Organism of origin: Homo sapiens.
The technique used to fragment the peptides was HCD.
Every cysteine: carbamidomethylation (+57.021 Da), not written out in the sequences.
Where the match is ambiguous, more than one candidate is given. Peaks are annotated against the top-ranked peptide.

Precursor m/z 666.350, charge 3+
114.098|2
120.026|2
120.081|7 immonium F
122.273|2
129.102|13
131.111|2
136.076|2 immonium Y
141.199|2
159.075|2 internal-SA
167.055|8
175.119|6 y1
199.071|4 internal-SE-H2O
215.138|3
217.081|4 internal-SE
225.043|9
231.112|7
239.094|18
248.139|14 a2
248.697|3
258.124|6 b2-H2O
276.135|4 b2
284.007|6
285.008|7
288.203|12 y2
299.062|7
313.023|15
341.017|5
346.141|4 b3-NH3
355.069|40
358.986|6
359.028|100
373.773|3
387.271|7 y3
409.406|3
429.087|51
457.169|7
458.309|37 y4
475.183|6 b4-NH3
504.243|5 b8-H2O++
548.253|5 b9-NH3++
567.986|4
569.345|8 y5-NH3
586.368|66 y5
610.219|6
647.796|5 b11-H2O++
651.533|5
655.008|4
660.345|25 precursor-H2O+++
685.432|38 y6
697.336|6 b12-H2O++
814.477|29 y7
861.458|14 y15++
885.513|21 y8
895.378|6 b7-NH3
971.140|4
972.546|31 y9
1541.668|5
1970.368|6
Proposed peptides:
1. QFSEYKELSAEVQAVLR, probability 0.99
Theoretical neutral mass: 1996.0266 Da; Measured neutral mass: 1996.028 Da; Stretches of unproven order: Q1-F2, S3-L8